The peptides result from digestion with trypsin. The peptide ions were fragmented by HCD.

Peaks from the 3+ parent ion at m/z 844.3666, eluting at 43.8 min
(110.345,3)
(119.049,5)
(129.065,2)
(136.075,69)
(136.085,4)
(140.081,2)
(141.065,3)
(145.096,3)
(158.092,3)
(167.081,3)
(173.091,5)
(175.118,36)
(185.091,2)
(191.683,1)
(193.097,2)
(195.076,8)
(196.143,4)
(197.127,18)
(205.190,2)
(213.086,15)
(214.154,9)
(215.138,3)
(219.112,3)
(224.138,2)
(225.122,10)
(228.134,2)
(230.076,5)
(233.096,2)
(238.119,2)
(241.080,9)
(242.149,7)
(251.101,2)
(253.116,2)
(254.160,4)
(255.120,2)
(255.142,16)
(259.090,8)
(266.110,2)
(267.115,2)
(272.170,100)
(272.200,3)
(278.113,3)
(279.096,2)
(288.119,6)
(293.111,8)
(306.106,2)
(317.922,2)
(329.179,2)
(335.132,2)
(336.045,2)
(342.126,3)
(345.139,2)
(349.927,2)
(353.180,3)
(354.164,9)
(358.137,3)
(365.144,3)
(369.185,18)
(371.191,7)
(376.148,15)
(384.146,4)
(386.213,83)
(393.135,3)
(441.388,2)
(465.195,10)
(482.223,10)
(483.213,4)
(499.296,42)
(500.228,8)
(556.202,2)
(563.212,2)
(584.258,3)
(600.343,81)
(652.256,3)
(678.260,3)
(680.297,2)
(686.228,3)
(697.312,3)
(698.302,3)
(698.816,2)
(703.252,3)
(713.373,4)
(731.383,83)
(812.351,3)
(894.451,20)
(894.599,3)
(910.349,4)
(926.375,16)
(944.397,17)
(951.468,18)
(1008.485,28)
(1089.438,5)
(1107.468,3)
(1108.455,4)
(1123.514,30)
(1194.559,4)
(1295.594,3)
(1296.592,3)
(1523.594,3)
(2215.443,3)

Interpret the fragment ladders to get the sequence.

The precursor's neutral mass is 2530.078 Da, given m/z 844.3666 and charge 3+.

Reading the y ions from the C-terminus, with water plus a proton (19.018) as the start:
y1 175.118: +156.100 = R
y2 272.170: +97.052 = P
y3 386.213: +114.043 = N
y4 499.296: +113.083 = L/I
y5 600.343: +101.047 = T
y6 731.383: +131.040 = M
y7 894.451: +163.068 = Y
y8 951.468: +57.017 = G
y9 1008.485: +57.017 = G
y10 1123.514: +115.029 = D
y11 1194.559: +71.045 = A
y12 1295.594: +101.035 = T
Final y -> MH+: 1235.49 = residues left unassigned

b ions read from the N-terminal end; the starting point is a proton (1.007):
b2 242.149: +241.142 = a gap that could be L/I + Q
b3 371.191: +129.042 = E
b4 500.228: +129.037 = E
b 944.397: +444.169 = residues left unassigned

Across the two ladders, b 944.397 to the complement of y 1295.594: 292.10 = a gap that could be E + Y

Result: <gap 241.142>EE<gap 444.169><gap 292.10>TADGGYMTLNPR, incomplete where a mass is shown. L = Leu or Ile.

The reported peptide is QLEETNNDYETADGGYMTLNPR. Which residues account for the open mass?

241.142 = QL (calculated 241.143)
444.169 = TNND (calculated 444.160)
292.10 = YE (calculated 292.106)
Its calculated mass is 2530.092 Da, and the precursor gives 2530.078.

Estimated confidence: almost certain
Identified fragments:
136.075: Y immonium
145.096: int. TA-CO
158.092: y1-NH3
173.091: int. TA
175.118: y1
197.127: int. TL-H2O
214.154: a2
215.138: int. TL
224.138: b2-H2O
225.122: b2-NH3
228.134: int. LN
230.076: int. ND
233.096: int. MT
241.080: int. EE-H2O
242.149: b2
251.101: int. DY-CO
254.160: y2-H2O
255.142: y2-NH3
259.090: int. EE
272.170: y2
278.113: int. GGY
279.096: int. DY
288.119: int. TAD
293.111: int. YE
329.179: int. TLN
345.139: int. ETN
353.180: b3-H2O
354.164: b3-NH3
369.185: y3-NH3
371.191: b3
386.213: y3
465.195: int. YETA
482.223: b4-H2O
483.213: b4-NH3
499.296: y4
500.228: b4
584.258: b5-NH3
600.343: y5
697.312: b6-H2O
698.302: b6-NH3
713.373: y6-H2O
731.383: y6
894.451: y7
926.375: b8-H2O
944.397: b8
951.468: y8
1008.485: y9
1089.438: b9-H2O
1123.514: y10
1194.559: y11
1295.594: y12
1296.592: y12 13C
1523.594: b13